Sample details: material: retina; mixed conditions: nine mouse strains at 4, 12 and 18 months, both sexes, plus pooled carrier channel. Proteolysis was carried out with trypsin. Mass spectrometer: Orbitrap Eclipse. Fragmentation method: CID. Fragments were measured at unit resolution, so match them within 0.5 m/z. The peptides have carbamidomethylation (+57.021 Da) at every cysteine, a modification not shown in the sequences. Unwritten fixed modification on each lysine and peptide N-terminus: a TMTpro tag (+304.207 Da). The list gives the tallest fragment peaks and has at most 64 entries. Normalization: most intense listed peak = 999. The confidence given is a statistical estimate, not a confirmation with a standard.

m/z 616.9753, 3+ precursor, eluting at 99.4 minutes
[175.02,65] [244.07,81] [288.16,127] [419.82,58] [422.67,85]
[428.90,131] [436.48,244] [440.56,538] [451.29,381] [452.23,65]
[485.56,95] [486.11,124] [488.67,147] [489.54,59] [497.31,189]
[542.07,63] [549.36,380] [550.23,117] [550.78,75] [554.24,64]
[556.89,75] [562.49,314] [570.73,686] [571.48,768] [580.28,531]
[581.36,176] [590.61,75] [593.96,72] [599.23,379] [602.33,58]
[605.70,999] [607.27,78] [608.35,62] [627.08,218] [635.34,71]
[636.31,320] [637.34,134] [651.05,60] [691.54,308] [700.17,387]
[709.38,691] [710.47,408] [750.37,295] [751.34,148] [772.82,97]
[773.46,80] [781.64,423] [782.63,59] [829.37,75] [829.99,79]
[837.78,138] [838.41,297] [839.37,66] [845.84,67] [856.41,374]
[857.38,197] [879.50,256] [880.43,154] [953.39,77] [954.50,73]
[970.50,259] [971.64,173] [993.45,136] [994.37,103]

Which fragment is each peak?
y1	175.02
y2	288.16
y3	451.29
y4	580.28
y5	709.38
y6	856.41
y6 2+	428.90
y7	970.50
y7 2+	486.11
y9 2+	607.27
y10 2+	651.05
b2	549.36
b3	636.31
b4	750.37
b5	879.50
b6	993.45
b6 2+	497.31
b7 2+	570.73
b8 2+	635.34
b9 2+	700.17
b10 2+	781.64
b11 2+	837.78
y6-H2O 2+	419.82
y3 iso1	452.23
y4 iso1	581.36
b3 iso1	637.34
y5 iso1	710.47
b4 iso1	751.34
y6 iso1	857.38
b5 iso1	880.43
y7 iso1	971.64
b6 iso1	994.37

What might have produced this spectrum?
MLSNENFEEYLR
P(correct): 99%